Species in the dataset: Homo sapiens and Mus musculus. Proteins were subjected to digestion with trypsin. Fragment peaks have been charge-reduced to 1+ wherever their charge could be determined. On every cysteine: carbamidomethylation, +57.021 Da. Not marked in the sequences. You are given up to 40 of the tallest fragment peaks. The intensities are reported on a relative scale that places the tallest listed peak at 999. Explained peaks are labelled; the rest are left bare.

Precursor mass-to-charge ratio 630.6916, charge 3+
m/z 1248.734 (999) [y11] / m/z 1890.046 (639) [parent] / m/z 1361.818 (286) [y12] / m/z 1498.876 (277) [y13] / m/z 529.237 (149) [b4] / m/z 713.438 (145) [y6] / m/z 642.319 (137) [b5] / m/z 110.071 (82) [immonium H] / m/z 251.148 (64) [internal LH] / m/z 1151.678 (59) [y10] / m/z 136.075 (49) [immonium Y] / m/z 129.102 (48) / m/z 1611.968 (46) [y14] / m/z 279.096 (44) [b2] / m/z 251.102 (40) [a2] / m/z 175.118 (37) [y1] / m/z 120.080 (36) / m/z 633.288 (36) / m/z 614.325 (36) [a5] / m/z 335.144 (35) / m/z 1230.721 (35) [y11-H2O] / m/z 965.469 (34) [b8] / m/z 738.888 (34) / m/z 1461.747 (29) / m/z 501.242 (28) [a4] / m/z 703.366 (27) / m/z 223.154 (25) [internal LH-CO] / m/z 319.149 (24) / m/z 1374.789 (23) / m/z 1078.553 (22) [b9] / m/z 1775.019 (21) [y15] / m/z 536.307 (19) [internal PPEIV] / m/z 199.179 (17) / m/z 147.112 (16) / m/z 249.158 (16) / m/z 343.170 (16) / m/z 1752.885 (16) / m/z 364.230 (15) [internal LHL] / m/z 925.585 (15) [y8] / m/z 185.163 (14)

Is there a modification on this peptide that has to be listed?
No, nothing to report.

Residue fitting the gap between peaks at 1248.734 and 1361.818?
Observed difference: 113.084. Matching residue: leucine or isoleucine (L/I). Residue mass: 113.084.

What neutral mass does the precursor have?
The value is 1889.053 Da, the product of (m/z − 1.00728) and 3.

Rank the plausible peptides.
DYLHLPPEIVPATLRR
Assignment confidence: 99%

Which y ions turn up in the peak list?
y1, y6, y8, y10, y11, y12, y13, y14 and y15.

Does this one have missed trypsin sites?
1: after R15.